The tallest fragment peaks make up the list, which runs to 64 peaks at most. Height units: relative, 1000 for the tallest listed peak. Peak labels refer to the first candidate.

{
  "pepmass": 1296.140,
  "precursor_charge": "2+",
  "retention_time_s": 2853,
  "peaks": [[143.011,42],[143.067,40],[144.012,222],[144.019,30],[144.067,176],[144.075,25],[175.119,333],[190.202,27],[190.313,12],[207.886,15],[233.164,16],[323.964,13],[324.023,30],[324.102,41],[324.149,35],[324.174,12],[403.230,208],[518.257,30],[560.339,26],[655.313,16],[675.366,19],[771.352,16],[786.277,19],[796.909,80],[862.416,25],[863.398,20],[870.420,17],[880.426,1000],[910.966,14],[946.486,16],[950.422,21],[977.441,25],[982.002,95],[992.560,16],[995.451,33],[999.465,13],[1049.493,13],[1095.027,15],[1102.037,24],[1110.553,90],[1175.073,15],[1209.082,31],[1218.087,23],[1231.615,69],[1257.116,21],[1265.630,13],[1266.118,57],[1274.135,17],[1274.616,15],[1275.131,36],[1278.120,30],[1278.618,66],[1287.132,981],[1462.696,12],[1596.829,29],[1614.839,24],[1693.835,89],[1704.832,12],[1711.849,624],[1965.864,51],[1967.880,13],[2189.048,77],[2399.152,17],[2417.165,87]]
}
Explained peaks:
175.119: y(1) +R
403.230: y(3) +LD
518.257: y(4) +D
655.313: y(5) +H
880.426: y(7) +PQ
995.451: y(8) +D
796.909: y(13)++
910.966: y(15)++ +VE
946.486: y(16)++ +A
982.002: y(17)++ +A
1110.553: y(19)++ +QE
1175.073: y(20)++ +E
1231.615: y(21)++ +I
771.352: b(7)
870.420: b(8) +V
999.465: b(9) +E
1596.829: b(14)
1711.849: b(15) +D
2189.048: b(19)
1095.027: b(19)++
2417.165: b(21) +LD
1209.082: b(21)++
862.416: y(7)-H2O
863.398: y(7)-NH3
977.441: y(8)-H2O
1462.696: y(12)-NH3
1704.832: y(14)-NH3
1102.037: y(19)-NH3++
1693.835: b(15)-H2O
2399.152: b(21)-H2O
1287.132: precursor-H2O++
Putative IDs:
  EIEQEAAVELSQLRDPQHDLDR (confidence 99%)
Monoisotopic mass: 2590.2623 Da | Cleavages seen: 14 of 21 | From protein: Cytochrome b-c1 complex subunit Rieske, mitochondrial (UQCRFS1, P47985) | Protein's organism: Homo sapiens | Order not shown by the fragments: Q4-E5, L10-R14, P16-Q17, L20-D21

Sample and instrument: Source species: Homo sapiens. Sample conditions: material: right atrium biopsy; clinical group: mitral valve regurgitation; fraction: 7. The digestion used trypsin. Fragmentation by HCD; spectra measured on Q Exactive.